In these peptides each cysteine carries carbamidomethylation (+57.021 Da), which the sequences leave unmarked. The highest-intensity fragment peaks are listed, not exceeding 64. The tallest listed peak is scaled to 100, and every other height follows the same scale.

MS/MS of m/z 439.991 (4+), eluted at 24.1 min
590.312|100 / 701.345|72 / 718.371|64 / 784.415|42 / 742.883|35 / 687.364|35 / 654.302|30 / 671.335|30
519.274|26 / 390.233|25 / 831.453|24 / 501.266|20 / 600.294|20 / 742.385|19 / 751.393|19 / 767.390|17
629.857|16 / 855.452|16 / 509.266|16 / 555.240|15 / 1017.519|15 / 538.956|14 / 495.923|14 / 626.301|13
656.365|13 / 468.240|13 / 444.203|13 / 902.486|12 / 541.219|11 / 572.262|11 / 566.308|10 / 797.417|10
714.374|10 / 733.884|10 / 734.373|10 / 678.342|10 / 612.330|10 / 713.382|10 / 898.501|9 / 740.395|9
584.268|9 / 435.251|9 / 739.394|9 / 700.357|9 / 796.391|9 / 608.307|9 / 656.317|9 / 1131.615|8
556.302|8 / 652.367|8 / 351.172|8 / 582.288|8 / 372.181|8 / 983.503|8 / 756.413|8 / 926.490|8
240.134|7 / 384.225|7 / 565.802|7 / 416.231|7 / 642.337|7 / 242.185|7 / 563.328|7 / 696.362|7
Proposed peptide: AAIQDKIDALQAEKDK (confidence 99%)
PTMs: none
Monoisotopic mass: 1755.9367 Da
Bond coverage: 12 of 15
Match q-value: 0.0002
From protein: Tapemeasure protein (22, Q9B099)
Protein positions: 696-711
Precursor neutral mass: 1755.935 Da
Peak labels: 590.312 y5 | 701.345 y6-NH3 | 718.371 y6 | 742.883 y13-NH3^2 | 687.364 y12^2 | 519.274 y4 | 390.233 y3 | 831.453 y7 | 501.266 y13^3 | 742.385 y13-H2O^2 | 751.393 y13^2 | 629.857 y11^2 | 855.452 b8 | 509.266 y9^2 | 1017.519 y9 | 538.956 y14^3 | 902.486 y8 | 797.417 b15-NH3^2 | 898.501 a9 | 739.394 b14-H2O^2 | 700.357 y6-H2O | 351.172 y6-NH3^2 | 926.490 b9 | 384.225 b4 | 565.802 y10^2 | 416.231 y7^2 | 242.185 int. KI

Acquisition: The sample was sourced from Mycobacterium phage Bxb1. The sample: material: purified phage particles; extract: SDS lysate, S-trap tryptic digest. Protease: trypsin. The experiment used timsTOF Pro 2 as its mass spectrometer.